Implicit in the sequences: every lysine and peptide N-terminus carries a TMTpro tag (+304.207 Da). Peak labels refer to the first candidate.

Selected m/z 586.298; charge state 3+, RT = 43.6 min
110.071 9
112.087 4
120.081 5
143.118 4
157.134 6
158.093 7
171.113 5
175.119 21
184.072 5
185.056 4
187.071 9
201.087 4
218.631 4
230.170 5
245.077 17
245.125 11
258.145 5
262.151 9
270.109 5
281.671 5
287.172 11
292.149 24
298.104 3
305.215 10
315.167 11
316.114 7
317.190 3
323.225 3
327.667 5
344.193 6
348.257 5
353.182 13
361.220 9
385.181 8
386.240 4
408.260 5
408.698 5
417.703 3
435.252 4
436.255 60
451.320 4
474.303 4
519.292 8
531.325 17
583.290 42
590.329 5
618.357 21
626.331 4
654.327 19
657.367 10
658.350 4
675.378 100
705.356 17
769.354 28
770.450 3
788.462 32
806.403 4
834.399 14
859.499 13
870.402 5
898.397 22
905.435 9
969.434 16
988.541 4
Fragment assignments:
y1 +R: 175.119
y2 +S: 262.151
y3 +V: 361.220
y4 +L: 474.303
y5 +G: 531.325
y6 +S: 618.357
y7 +G: 675.378
y8 +L: 788.462
y9 +A: 859.499
y10 +E: 988.541
b1 +M: 436.255
b2 +M[Oxidation]: 583.290
b3 +A: 654.327
b4 +D: 769.354
b5 +E: 898.397
b6 +A: 969.434
y1-17: 158.093
y2-17: 245.125
y3-17: 344.193
y7-18: 657.367
y7-17: 658.350
y8-18: 770.450
b2-64: 519.292
b3-64: 590.329
b4-64: 705.356
b5-64: 834.399
b6-64: 905.435
a1: 408.260
a3: 626.331
a5: 870.402
int(LG-28): 143.118
int(LG): 171.113
int(AD): 187.071
int(EA): 201.087
int(DE): 245.077
int(LGS): 258.145
int(ADE-18): 298.104
int(LGSG): 315.167
int(ADE): 316.114
immonium R-17: 112.087
whole tag: 305.215
Sequences that fit:
1. MM[Oxidation]ADEALGSGLVSR - 0.99
Formula: C66[13C]7H126N18[15N]2O25S2; Cleavages seen: 13 of 13; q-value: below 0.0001; Source protein: Delta(3,5)-Delta(2,4)-dienoyl-CoA isomerase, mitochondrial (ECH1, Q13011); Location: 232-245; Organism: Homo sapiens

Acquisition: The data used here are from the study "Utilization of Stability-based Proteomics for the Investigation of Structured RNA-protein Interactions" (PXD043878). The biological material was derived from Homo sapiens. Digest: trypsin. Mass spectrometer Orbitrap Exploris 480, fragmentation HCD.